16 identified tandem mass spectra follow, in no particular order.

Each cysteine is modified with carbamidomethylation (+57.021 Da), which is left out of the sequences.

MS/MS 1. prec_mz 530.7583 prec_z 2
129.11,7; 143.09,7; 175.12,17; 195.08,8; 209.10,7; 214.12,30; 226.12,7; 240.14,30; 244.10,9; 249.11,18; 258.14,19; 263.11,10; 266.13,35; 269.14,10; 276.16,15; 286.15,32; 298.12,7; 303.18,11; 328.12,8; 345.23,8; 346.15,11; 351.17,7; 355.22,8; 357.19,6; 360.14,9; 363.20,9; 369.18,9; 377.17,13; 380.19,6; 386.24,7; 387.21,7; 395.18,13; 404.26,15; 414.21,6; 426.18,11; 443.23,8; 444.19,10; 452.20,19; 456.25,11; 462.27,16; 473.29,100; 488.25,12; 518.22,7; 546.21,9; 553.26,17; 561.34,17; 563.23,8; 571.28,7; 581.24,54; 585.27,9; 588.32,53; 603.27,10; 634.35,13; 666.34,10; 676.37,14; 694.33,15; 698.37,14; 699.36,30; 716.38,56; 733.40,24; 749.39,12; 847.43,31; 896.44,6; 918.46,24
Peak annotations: 143.09 (b2); 175.12 (y1); 214.12 (b3); 286.15 (y2-NH3 or y5-H2O^2); 303.18 (y2); 328.12 (b4-NH3); 345.23 (b4); 456.25 (b5-NH3 or y4-NH3); 473.29 (y4); 588.32 (y5); 698.37 (y6-H2O); 699.36 (y6-NH3); 716.38 (y6); 847.43 (y7); 918.46 (y8)
Peptide call: AAAMQDGLQR (high, 99%)

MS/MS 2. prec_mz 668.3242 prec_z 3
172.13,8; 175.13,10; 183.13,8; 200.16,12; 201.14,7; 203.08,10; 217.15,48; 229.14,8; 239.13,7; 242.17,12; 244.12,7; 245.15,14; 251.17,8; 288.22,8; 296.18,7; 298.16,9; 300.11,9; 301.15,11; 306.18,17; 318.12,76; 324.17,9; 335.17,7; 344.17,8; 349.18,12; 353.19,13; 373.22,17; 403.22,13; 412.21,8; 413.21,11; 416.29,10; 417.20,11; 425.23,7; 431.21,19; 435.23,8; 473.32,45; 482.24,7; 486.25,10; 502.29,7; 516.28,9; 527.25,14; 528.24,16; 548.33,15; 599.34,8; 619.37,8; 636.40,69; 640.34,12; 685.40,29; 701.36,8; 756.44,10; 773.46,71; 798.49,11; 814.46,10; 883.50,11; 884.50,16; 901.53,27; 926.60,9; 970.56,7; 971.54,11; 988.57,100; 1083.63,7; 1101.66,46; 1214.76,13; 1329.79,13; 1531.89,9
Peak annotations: 175.13 (y1); 217.15 (a2); 245.15 (b2); 288.22 (y2); 373.22 (b3); 416.29 (y3); 473.32 (y4); 482.24 (y12^3); 619.37 (y5-NH3); 636.40 (y5); 756.44 (y6-NH3); 773.46 (y6); 883.50 (y7-H2O); 884.50 (y7-NH3 or b8-H2O); 901.53 (y7); 970.56 (y8-H2O); 971.54 (y8-NH3); 988.57 (y8); 1083.63 (y9-H2O); 1101.66 (y9); 1214.76 (y10); 1329.79 (y11); 1531.89 (y13)
Peptide call: MLQVSDDLLSQHYGQLR (high, 99%)

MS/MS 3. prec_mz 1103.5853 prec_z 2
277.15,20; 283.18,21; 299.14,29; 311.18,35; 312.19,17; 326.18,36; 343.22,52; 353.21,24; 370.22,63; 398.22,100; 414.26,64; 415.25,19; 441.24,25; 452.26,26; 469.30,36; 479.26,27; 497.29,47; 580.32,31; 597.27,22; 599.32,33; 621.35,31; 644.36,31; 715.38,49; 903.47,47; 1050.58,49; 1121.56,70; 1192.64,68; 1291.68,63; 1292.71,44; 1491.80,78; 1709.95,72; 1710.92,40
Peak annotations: 299.14 (b3); 326.18 (y3-NH3); 343.22 (y3); 370.22 (a4); 398.22 (b4); 414.26 (y4); 415.25 (y4 isotope); 469.30 (a5); 479.26 (b5-H2O); 497.29 (b5); 597.27 (y12^2); 644.36 (y6 or b6); 715.38 (y7 or b7); 903.47 (y9); 1050.58 (y10); 1121.56 (y11); 1192.64 (y12); 1291.68 (y13); 1292.71 (y13 isotope); 1491.80 (y15); 1709.95 (y17); 1710.92 (y17 isotope)
Peptide call: SPNVVFASIVAAFSTATEAPAR (high, 99%)

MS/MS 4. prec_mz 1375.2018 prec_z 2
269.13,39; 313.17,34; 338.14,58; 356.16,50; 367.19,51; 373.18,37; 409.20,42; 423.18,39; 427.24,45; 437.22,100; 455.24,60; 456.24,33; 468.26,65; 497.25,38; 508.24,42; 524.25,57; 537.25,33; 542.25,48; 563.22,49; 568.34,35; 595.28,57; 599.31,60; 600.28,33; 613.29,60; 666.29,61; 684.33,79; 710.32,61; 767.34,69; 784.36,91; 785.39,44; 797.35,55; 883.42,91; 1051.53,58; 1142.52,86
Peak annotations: 367.19 (y3); 427.24 (a6); 437.22 (b6-H2O); 455.24 (b6); 468.26 (y4); 599.31 (y5 or b8); 784.36 (y7); 883.42 (y8); 1142.52 (y11)
Peptide call: TAAPGGGSVSAAIAALGAALGAMVGQMTYGK (fairly high, 90%)

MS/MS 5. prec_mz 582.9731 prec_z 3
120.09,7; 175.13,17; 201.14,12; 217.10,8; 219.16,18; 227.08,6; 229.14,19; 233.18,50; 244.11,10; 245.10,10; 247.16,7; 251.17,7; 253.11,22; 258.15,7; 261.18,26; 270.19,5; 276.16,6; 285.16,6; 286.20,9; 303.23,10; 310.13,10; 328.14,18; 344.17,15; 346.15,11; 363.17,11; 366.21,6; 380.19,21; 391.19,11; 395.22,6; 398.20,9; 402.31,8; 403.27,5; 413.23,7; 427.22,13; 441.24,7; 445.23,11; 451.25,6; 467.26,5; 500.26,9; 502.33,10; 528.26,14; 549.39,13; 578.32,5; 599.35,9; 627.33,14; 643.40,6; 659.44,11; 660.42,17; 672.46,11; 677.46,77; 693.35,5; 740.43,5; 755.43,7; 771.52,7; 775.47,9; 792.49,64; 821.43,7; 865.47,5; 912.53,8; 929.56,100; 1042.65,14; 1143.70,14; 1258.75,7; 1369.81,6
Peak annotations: 120.09 (imm(F)); 175.13 (y1); 233.18 (a2); 261.18 (b2); 285.16 (y2-H2O); 286.20 (y2-NH3); 303.23 (y2); 402.31 (y3); 549.39 (y4); 659.44 (y5-H2O); 660.42 (y5-NH3); 677.46 (y5); 775.47 (y6-NH3); 792.49 (y6); 912.53 (y7-NH3); 929.56 (y7); 1042.65 (y8); 1143.70 (y9); 1258.75 (y10); 1369.81 (y11-H2O)
Peptide call: LFVEDTIHDQFVKR (high, 99%)

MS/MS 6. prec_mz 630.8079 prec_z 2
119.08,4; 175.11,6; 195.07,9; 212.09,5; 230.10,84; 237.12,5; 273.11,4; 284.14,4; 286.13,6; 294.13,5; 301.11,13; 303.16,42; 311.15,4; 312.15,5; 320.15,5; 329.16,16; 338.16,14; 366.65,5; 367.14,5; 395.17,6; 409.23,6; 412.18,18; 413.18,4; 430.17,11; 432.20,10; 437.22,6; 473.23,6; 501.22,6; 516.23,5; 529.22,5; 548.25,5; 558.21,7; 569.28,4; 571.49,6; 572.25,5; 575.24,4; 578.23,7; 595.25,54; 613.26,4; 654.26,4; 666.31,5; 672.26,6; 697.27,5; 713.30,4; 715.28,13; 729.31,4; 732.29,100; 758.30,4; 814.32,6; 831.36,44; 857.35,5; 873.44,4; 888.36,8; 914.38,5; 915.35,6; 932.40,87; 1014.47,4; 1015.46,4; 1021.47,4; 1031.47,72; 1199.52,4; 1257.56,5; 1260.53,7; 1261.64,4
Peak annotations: 175.11 (y1); 212.09 (b2-H2O); 230.10 (b2); 286.13 (y2-NH3); 301.11 (a3); 303.16 (y2); 311.15 (b3-H2O); 312.15 (b3-NH3); 329.16 (b3); 366.65 (y5^2); 412.18 (b4-H2O); 430.17 (b4); 432.20 (y3); 516.23 (y8^2); 529.22 (b5); 578.23 (y4-NH3); 595.25 (y4); 666.31 (b6); 715.28 (y5-NH3); 732.29 (y5); 814.32 (y6-NH3); 831.36 (y6); 914.38 (y7-H2O); 915.35 (y7-NH3); 932.40 (y7); 1014.47 (y8-NH3); 1031.47 (y8)
Peptide call: TQVTVHYEQR (high, 99%)

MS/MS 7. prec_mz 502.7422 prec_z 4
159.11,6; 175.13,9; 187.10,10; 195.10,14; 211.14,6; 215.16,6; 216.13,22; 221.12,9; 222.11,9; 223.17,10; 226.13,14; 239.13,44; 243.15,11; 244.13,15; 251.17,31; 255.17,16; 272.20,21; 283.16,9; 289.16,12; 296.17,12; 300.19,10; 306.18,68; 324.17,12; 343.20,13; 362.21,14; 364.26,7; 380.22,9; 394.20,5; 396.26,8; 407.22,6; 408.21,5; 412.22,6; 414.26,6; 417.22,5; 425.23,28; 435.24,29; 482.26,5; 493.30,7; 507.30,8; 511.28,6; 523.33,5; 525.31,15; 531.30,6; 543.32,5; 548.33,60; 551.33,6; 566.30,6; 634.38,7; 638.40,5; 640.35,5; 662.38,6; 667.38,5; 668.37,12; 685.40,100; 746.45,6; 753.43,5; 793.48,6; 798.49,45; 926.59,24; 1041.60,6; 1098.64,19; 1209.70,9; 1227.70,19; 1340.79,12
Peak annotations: 159.11 (imm(W)); 175.13 (y1); 216.13 (a2); 226.13 (b2-H2O); 244.13 (b2); 289.16 (y2-NH3); 306.18 (y2); 343.20 (y5^2); 417.22 (y3-H2O); 435.24 (y3); 482.26 (b4); 525.31 (b13^3); 531.30 (y4-NH3); 548.33 (y4); 640.35 (a5); 667.38 (y5-H2O); 668.37 (b5); 685.40 (y5); 753.43 (a6); 798.49 (y6); 926.59 (y7); 1041.60 (y8); 1098.64 (y9); 1209.70 (y10-H2O); 1227.70 (y10); 1340.79 (y11)
Peptide call: GWTHWLEGDKLHLEMR (high, 99%)

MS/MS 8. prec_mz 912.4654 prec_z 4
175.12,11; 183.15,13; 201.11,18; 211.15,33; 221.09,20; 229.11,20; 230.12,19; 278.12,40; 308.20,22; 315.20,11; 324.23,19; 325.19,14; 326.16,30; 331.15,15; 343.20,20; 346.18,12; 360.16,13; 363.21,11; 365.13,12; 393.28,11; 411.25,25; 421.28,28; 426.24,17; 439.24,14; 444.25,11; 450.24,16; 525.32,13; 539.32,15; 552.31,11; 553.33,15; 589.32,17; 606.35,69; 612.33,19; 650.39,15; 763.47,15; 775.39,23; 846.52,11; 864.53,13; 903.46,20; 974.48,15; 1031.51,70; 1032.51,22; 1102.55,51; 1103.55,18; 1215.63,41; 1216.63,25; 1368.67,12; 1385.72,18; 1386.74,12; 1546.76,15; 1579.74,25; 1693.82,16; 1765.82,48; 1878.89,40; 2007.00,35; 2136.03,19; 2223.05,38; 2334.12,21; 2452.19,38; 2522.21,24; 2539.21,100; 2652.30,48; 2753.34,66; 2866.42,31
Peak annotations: 175.12 (y1); 201.11 (a2); 211.15 (b2-H2O); 229.11 (b2); 308.20 (b3-H2O); 326.16 (b3); 331.15 (y2); 411.25 (a4); 421.28 (b4-H2O); 439.24 (b4); 552.31 (b5); 606.35 (y5); 763.47 (b8-H2O); 1579.74 (y13); 1765.82 (y14); 1878.89 (y15); 2007.00 (y16); 2136.03 (y17); 2223.05 (y18); 2334.12 (y19-NH3); 2452.19 (y20); 2522.21 (y21-NH3); 2539.21 (y21); 2652.30 (y22); 2753.34 (y23); 2866.42 (y24)
Peptide call: MPPLLTGALTISTQSEKLWAFANYEYDAFGRR (high, 99%)

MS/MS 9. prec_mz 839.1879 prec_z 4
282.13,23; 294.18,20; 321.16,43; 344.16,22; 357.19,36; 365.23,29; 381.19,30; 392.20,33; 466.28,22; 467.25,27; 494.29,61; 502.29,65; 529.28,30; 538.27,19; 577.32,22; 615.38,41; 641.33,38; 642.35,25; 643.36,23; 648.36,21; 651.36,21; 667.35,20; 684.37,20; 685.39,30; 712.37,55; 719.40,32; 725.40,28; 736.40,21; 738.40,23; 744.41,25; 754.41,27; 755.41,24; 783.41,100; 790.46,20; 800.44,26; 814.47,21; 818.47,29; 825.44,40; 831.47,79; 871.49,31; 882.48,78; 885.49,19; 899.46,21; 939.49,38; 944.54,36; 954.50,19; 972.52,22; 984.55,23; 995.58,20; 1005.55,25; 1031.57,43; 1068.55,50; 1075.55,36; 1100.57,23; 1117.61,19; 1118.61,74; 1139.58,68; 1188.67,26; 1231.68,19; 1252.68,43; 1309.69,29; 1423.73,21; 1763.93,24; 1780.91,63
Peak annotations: 282.13 (b3); 294.18 (y2); 321.16 (b6^2); 365.23 (y3); 381.19 (b4); 392.20 (b8^2); 466.28 (a5); 494.29 (b5); 502.29 (y4); 615.38 (y5); 641.33 (b6); 684.37 (a7); 712.37 (b7); 719.40 (b15^2); 744.41 (y6); 783.41 (b8); 814.47 (y7-NH3); 831.47 (y7); 882.48 (b9); 939.49 (b10); 944.54 (y8); 954.50 (y28^3); 1031.57 (y9); 1068.55 (b11); 1100.57 (y10-H2O); 1118.61 (y10); 1139.58 (b12); 1231.68 (y11); 1252.68 (b13); 1309.69 (b14); 1763.93 (b18-NH3); 1780.91 (b18)
Peptide call: HGSVIM[Oxidation]AAVGEAIGKIDDLTGALSSLSELHAFK (high, 99%)

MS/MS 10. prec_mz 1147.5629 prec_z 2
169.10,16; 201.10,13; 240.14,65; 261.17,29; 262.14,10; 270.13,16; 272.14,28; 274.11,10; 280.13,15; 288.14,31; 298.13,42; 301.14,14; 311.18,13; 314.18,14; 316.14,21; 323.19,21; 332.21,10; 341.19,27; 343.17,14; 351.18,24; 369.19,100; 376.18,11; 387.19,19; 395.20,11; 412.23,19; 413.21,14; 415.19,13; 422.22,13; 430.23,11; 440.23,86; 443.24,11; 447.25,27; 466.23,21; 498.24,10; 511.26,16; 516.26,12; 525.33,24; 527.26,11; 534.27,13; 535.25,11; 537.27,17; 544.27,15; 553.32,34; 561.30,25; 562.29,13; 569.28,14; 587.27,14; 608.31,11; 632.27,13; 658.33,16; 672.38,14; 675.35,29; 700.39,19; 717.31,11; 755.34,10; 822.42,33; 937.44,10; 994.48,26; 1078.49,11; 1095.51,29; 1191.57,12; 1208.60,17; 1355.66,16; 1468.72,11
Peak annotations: 261.17 (y2); 288.14 (a2); 298.13 (b2-H2O); 316.14 (b2); 369.19 (b3-H2O); 387.19 (b3); 430.23 (y3-NH3); 447.25 (y3); 466.23 (b4-H2O); 527.26 (a5); 537.27 (b5-H2O); 544.27 (y4-NH3); 561.30 (y4); 608.31 (b6-H2O); 658.33 (y5-NH3); 675.35 (y5); 755.34 (b7); 822.42 (y6); 937.44 (y7); 994.48 (y8); 1078.49 (y9-NH3); 1095.51 (y9); 1191.57 (y10-NH3); 1208.60 (y10); 1355.66 (y11); 1468.72 (y12)
Peptide call: EWAPAAEALFLTGDFNNWNK (high, 99%)

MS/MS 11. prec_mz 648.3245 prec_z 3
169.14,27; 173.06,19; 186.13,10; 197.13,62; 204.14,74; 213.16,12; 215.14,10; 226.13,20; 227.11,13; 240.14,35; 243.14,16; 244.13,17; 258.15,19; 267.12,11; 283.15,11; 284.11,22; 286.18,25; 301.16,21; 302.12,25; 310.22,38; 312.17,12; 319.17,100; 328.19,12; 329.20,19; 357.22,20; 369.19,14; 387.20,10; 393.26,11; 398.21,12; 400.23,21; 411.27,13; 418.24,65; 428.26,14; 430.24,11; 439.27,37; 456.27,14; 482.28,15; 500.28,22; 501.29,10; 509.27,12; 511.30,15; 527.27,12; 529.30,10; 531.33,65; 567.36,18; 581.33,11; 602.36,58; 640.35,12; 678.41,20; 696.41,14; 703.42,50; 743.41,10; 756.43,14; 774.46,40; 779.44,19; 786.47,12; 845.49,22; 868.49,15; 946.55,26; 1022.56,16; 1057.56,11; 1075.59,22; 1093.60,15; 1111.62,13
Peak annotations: 173.06 (b2); 186.13 (y2-H2O); 204.14 (y2); 284.11 (b3-H2O); 301.16 (y3-H2O); 302.12 (b3); 319.17 (y3); 400.23 (y4-H2O); 418.24 (y4); 531.33 (y5); 602.36 (y6); 703.42 (y7); 756.43 (y8-H2O); 774.46 (y8); 845.49 (y9); 868.49 (b8); 946.55 (y10); 1075.59 (y11)
Peptide call: DGEPVLEKETAATALVDGK (high, 99%)

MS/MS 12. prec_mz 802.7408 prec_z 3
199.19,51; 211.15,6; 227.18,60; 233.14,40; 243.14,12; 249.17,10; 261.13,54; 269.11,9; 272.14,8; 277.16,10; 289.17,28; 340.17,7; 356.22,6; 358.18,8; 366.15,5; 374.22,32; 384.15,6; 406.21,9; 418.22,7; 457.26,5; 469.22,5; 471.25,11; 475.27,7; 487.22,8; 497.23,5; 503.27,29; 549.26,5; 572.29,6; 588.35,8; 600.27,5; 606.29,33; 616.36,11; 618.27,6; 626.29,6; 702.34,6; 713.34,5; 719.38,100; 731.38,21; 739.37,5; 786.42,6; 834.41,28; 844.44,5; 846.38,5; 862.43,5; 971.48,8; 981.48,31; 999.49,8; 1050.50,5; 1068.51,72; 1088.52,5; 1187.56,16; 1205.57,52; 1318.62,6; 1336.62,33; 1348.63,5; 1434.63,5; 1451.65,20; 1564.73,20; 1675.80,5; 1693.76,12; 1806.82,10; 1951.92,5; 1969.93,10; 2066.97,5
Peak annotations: 199.19 (a2); 227.18 (b2); 272.14 (y2-NH3); 289.17 (y2); 340.17 (b3); 418.22 (y3); 549.26 (y4); 588.35 (y5-H2O); 600.27 (b5); 606.29 (y5); 702.34 (y6-NH3); 719.38 (y6); 834.41 (y7); 844.44 (b14^2); 981.48 (y8); 1068.51 (y9); 1187.56 (y10-H2O); 1205.57 (y10); 1318.62 (y11-H2O); 1336.62 (y11); 1434.63 (y12-NH3); 1451.65 (y12); 1564.73 (y13); 1675.80 (y14-H2O); 1693.76 (y14); 1806.82 (y15); 1951.92 (y16-H2O); 1969.93 (y16); 2066.97 (y17)
Peptide call: LILPYLELDMHSFDLGMENR (high, 99%)

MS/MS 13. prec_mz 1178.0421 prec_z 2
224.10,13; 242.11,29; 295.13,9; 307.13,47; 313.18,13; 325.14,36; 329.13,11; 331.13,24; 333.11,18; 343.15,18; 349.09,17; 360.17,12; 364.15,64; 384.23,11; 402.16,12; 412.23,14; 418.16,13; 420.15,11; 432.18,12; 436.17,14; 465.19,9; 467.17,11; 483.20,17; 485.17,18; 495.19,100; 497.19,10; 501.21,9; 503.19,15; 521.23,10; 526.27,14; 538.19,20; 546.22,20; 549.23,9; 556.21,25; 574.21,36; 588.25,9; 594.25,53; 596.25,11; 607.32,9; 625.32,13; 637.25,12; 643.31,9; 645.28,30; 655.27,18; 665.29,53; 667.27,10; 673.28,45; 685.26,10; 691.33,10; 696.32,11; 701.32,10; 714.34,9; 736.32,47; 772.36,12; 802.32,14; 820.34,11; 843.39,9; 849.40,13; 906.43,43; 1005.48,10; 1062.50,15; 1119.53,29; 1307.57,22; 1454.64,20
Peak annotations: 307.13 (y2); 364.15 (y3); 495.19 (y4); 594.25 (y5); 665.29 (y6); 736.32 (y7); 802.32 (b8); 849.40 (y8); 906.43 (y9); 1005.48 (y10); 1062.50 (y11); 1119.53 (y12); 1307.57 (y14); 1454.64 (y15)
Peptide call: VEPGSTCAVFGMGGVGLAAVMGCK (high, 99%)

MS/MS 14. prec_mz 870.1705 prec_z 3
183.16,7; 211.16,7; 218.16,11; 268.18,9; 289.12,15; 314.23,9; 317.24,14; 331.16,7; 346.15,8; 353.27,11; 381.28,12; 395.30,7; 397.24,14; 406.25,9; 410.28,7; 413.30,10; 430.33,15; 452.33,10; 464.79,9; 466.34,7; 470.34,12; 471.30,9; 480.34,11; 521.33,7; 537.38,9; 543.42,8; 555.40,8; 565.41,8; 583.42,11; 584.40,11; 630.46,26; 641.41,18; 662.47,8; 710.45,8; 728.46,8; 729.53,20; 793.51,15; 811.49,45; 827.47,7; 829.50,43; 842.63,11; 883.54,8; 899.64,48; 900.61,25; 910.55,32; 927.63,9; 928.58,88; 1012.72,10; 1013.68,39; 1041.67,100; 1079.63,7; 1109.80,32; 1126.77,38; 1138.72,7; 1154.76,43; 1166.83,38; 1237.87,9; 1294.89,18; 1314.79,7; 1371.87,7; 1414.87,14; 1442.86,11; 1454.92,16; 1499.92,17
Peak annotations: 218.16 (y2); 317.24 (y3); 353.27 (b4-NH3); 413.30 (y4-NH3); 430.33 (y4); 464.79 (b10^2); 521.33 (b11^2); 543.42 (y5); 555.40 (y11^2); 584.40 (b6); 630.46 (y6); 641.41 (b7); 710.45 (b8-H2O); 728.46 (b8); 729.53 (y7); 811.49 (b9-H2O); 829.50 (b9); 842.63 (y8); 899.64 (y9); 910.55 (b10-H2O); 928.58 (b10); 1012.72 (y10); 1041.67 (b11); 1109.80 (y11); 1126.77 (a12); 1154.76 (b12); 1166.83 (y12); 1237.87 (y13); 1294.89 (y14); 1314.79 (b13); 1371.87 (b14); 1442.86 (b15); 1454.92 (y15); 1499.92 (b16)
Peptide call: RGGVTLGSTVLICGAGPIGLVSLLVAK (high, 99%)

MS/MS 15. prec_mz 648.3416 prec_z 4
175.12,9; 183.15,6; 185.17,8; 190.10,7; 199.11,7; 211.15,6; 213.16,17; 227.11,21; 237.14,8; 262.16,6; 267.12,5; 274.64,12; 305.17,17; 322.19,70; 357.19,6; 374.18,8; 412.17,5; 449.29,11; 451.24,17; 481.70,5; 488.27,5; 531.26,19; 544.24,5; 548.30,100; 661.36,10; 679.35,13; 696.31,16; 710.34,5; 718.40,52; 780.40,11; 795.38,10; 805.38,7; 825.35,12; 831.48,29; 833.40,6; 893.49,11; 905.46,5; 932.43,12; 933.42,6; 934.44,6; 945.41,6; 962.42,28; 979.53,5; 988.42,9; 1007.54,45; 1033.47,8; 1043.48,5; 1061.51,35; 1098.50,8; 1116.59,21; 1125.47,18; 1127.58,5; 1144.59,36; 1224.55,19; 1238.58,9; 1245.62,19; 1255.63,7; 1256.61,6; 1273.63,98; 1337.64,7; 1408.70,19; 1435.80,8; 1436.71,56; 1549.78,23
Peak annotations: 175.12 (y1); 185.17 (a2); 213.16 (b2); 274.64 (y4^2); 305.17 (y2-NH3); 322.19 (y2); 449.29 (b4); 451.24 (y3); 531.26 (y4-NH3); 548.30 (y4); 661.36 (y5); 679.35 (b6); 718.40 (y6); 780.40 (b7); 831.48 (y7); 893.49 (b8); 979.53 (a9); 1007.54 (b9); 1061.51 (b19-H2O^2); 1116.59 (a10); 1127.58 (b10-NH3); 1144.59 (b10); 1255.63 (b11-H2O); 1273.63 (b11); 1408.70 (a12); 1436.71 (b12); 1549.78 (b13)
Peptide call: VIVHDDTLNHEYLPILGLPEFR (high, 99%)

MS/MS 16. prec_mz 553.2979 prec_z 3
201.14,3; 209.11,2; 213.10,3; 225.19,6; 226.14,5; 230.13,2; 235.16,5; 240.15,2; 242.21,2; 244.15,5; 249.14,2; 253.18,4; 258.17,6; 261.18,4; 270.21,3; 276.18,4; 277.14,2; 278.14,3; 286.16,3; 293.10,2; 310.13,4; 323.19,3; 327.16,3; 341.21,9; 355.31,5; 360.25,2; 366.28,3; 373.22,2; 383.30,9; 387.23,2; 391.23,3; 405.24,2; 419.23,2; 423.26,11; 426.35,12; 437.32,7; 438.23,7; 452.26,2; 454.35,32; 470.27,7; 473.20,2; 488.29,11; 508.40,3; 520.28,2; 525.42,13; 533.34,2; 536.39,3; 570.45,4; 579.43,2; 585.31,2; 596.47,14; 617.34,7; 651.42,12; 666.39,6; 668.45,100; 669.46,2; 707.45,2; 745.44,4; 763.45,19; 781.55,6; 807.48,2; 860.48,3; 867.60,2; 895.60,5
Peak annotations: 242.21 (a2); 253.18 (b2-NH3); 258.17 (y2-H2O); 270.21 (b2); 276.18 (y2); 355.31 (a3); 366.28 (b3-NH3); 383.30 (b3); 405.24 (y3-H2O); 423.26 (y3); 426.35 (a4 or y11^3); 437.32 (b4-NH3); 454.35 (b4); 488.29 (b9-NH3^2 or b9-H2O^2); 525.42 (a5); 533.34 (y4-H2O); 536.39 (b5-NH3); 651.42 (b6-NH3); 666.39 (y5); 668.45 (b6); 669.46 (b6 isotope); 745.44 (y6-H2O); 763.45 (y6); 781.55 (b7); 895.60 (b8)
Peptide call: RIIAVDINPDKFEK (high, 99%)

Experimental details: Organism of origin: Sparus aurata. The proteins were cleaved with trypsin. The peptides were measured on Q-Tof Ultima. Fragments were measured at unit resolution, so match them within 0.5 m/z.